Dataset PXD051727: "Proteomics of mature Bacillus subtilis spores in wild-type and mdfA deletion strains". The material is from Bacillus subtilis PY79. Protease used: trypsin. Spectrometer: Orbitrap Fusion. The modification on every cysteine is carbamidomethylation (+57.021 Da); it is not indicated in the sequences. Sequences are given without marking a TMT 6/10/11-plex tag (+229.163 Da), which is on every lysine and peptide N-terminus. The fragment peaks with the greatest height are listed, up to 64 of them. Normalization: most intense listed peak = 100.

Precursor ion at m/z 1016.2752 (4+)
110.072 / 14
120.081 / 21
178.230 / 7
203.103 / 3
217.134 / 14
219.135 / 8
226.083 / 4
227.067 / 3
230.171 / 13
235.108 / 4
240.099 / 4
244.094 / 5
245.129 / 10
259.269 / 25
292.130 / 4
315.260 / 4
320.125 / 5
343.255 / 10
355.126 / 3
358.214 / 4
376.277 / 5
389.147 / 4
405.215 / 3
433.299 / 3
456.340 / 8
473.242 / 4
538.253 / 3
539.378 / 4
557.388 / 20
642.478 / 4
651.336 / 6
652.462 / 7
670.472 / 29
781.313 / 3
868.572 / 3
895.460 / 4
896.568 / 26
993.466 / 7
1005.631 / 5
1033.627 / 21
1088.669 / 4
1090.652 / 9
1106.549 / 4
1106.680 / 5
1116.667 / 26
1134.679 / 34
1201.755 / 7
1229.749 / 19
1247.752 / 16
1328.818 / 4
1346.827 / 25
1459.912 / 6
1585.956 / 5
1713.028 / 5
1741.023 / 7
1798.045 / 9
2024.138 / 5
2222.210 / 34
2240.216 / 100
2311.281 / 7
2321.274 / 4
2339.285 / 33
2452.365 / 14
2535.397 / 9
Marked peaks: 110.072 imm. H, 120.081 imm. F, 217.134 internal-PF-CO, 219.135 y2, 230.171 whole tag, 235.108 internal-FS, 244.094 internal-QD, 245.129 internal-PF, 292.130 internal-GFS, 315.260 a1, 320.125 internal-N[Deamidated]GF, 343.255 b1, 358.214 internal-PFL, 405.215 y4-H2O, 456.340 b2, 473.242 internal-PFLN[Deamidated], 538.253 y5, 539.378 b3-H2O, 557.388 b3, 642.478 a4, 651.336 y6, 652.462 b4-H2O, 670.472 b4, 868.572 a6, 895.460 y8, 896.568 b6, 1005.631 a7, 1033.627 b7, 1106.680 a8, 1116.667 b8-H2O, 1134.679 b8, 1229.749 b9-H2O, 1247.752 b9, 1328.818 b10-H2O, 1346.827 b10, 1459.912 b11, 1585.956 b13-H2O, 1713.028 a14, 1741.023 b14, 1798.045 b15, 2024.138 b17, 2222.210 b19-H2O, 2240.216 b19, 2311.281 a20, 2321.274 b20-H2O, 2339.285 b20, 2452.365 b21, 2535.397 b22-H2O
ID: LLTLPEHTLVLSGHGPETN[Deamidated]VLTEQDQNPFLN[Deamidated]GFSL
How sure: 80%
Other possibilities: LLTLPEHTLVLSGHGPETNVLTEQDQN[Deamidated]PFLN[Deamidated]GFSL, 10%